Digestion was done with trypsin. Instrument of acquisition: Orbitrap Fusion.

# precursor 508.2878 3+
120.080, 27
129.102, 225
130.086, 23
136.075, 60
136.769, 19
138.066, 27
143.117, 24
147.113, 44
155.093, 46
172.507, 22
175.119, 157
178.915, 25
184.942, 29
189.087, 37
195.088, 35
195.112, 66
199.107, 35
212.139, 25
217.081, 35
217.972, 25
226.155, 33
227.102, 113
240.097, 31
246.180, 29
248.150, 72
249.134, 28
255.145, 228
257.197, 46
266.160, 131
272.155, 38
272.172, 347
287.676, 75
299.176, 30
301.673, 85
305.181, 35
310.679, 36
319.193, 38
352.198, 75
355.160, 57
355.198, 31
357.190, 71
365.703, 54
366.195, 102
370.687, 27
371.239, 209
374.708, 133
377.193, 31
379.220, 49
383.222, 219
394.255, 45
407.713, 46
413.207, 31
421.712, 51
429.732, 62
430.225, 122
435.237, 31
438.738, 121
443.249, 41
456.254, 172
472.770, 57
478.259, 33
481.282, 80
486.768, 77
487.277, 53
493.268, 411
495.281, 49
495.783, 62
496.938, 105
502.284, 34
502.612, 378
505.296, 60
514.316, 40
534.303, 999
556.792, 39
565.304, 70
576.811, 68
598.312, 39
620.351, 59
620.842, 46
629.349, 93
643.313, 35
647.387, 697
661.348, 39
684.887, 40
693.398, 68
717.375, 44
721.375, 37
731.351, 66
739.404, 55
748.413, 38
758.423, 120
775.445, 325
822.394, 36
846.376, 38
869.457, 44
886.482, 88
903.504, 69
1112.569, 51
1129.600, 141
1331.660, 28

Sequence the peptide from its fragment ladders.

The precursor m/z of 508.2878 at charge 3+ translates to a neutral mass of 1521.842 Da.

Here is the y series, read from the C-terminus and starting from water plus a proton (19.018):
y1 175.119: +156.101 = R
y2 272.172: +97.053 = P
y3 371.239: +99.067 = V
y4 534.303: +163.064 = Y
y5 647.387: +113.084 = L/I
y6 775.445: +128.058 = Q
y7 903.504: +128.059 = Q
y9 1129.600: +226.096 = a mass that would fit E + P
Last y ion to MH+: 393.25 = an unassigned stretch

Reading the b ions from the N-terminus, with a proton (1.007) as the start:
b2 266.160: +265.153 = a mass that would fit H + K
b3 394.255: +128.095 = K
b5 620.351: +226.096 = a mass that would fit E + P
b6 748.413: +128.062 = Q

Partial sequence: <gap 265.153>K<gap 226.096>QQLYVPR. Leu and Ile weigh the same, so both are written L.

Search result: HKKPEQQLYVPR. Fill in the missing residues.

265.153 = HK (calculated 265.154)
226.096 = PE (calculated 226.095)
The whole peptide comes to 1521.842 Da, against 1521.842 measured.

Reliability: 0.99
Peak annotations: 136.075 = imm(Y) | 175.119 = y1 | 199.107 = int(PE-CO) | 226.155 = int(KP) | 227.102 = int(PE) | 248.150 = b2-H2O | 249.134 = b2-NH3 | 255.145 = y2-NH3 | 257.197 = int(KK) | 266.160 = b2 | 272.172 = y2 | 301.673 = b5-H2O 2+ | 310.679 = b5 2+ | 355.160 = int(PEQ) | 355.198 = int(KPE) | 365.703 = b6-H2O 2+ | 366.195 = b6-NH3 2+ | 371.239 = y3 | 374.708 = b6 2+ | 394.255 = b3 | 429.732 = b7-H2O 2+ | 430.225 = b7-NH3 2+ | 438.738 = b7 2+ | 486.768 = b8-NH3 2+ | 495.281 = b8 2+ | 502.284 = precursor-H2O 3+ | 502.612 = precursor-NH3 3+ | 534.303 = y4 | 556.792 = y9-NH3 2+ | 565.304 = y9 2+ | 576.811 = b9 2+ | 620.351 = b5 | 620.842 = y10-NH3 2+ | 629.349 = y10 2+ | 647.387 = y5 | 684.887 = y11-NH3 2+ | 693.398 = y11 2+ | 748.413 = b6 | 758.423 = y6-NH3 | 775.445 = y6 | 886.482 = y7-NH3 | 903.504 = y7 | 1112.569 = y9-NH3 | 1129.600 = y9